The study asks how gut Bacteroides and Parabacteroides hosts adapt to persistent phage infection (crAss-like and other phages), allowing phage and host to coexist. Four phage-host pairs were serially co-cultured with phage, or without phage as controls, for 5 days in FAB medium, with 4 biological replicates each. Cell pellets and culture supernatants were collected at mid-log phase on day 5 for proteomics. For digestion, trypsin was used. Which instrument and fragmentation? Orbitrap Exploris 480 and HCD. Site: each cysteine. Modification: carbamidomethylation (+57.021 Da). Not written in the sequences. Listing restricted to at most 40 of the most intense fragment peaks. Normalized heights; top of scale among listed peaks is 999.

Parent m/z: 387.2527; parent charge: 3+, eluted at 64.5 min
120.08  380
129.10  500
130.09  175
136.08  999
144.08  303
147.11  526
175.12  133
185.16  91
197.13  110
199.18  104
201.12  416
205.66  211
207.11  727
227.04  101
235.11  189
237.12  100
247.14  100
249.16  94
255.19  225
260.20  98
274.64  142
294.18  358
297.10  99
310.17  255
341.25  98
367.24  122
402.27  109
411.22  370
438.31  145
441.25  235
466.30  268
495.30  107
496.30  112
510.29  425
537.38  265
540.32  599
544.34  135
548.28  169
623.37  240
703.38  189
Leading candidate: VKIPVIVTYK (99%)
Modifications: none
Theoretical neutral mass: 1158.7376 Da
Precursor error: -1.2 ppm
Matched intensity: 40%
Order not fixed by the main ion series: V1-I3
Annotation: 136.08 [Y immonium] | 147.11 [y1] | 129.10 [y1-H2O] | 510.29 [y4] | 411.22 [y3] | 537.38 [b5] | 310.17 [y2] | 623.37 [y5] | 130.09 [y1-NH3] | 438.31 [b4] | 341.25 [b3]